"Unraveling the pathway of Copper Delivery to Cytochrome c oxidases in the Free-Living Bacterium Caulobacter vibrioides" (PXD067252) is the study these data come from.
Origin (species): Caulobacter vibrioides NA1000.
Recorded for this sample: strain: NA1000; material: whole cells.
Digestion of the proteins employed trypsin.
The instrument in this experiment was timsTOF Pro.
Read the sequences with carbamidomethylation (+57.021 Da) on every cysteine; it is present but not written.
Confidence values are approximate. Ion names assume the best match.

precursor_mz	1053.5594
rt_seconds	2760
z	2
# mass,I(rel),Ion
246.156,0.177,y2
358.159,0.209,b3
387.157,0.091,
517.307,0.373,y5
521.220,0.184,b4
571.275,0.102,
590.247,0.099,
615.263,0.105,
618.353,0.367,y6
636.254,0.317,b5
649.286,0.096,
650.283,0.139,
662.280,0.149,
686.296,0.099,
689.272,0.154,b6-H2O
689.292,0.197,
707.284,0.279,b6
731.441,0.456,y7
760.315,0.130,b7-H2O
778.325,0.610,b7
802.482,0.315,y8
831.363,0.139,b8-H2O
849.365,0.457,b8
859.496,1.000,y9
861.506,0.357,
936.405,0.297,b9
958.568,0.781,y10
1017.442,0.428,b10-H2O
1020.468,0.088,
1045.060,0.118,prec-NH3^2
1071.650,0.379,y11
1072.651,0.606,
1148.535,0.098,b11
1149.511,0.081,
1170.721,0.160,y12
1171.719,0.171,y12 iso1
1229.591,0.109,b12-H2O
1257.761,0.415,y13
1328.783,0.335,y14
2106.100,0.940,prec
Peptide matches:
* EDLYDAAASVLVGALTTAVAR - 99%
Modified residues: none; Monoisotopic mass: 2105.1004 Da; Precursor mass error: +1.8 ppm; Intensity explained: 81%; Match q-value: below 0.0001; Protein match: 6-phosphogluconolactonase (pgl, Q9A6N1); Measured neutral mass: 2105.104 Da